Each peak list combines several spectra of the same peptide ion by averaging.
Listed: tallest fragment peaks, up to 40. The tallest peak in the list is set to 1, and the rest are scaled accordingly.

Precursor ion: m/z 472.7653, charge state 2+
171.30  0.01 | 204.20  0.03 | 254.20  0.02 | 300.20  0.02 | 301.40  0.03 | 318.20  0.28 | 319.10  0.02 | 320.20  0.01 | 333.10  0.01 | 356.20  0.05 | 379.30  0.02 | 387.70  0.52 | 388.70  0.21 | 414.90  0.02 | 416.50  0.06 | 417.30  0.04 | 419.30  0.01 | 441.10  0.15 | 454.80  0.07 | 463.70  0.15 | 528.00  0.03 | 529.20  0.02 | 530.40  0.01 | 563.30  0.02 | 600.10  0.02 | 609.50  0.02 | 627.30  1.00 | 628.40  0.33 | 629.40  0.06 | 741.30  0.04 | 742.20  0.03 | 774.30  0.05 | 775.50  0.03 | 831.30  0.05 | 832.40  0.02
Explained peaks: 204.20 [y2 +GK], 627.30 [y6], 774.30 [y7 +M[+15.9949]], 387.70 [y7^2], 831.30 [y8 +G], 741.30 [b7], 318.20 [y3 or b3], 463.70 [prec-18^2], 628.40 [y6 isotope], 832.40 [y8 isotope]
Putative IDs: {"IGM[+15.9949]PIVNGK": "99%"}
Modified residues: oxidation on M3
Monoisotopic mass: 943.5161 Da
Bond coverage: 4 of 8
Protein's organism: Escherichia coli
Order not shown by the fragments: P4-N7, G8-K9

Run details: Organism(s): Escherichia coli. Frag. method: CID. Fragment masses are of low resolution, good to about 0.5 m/z.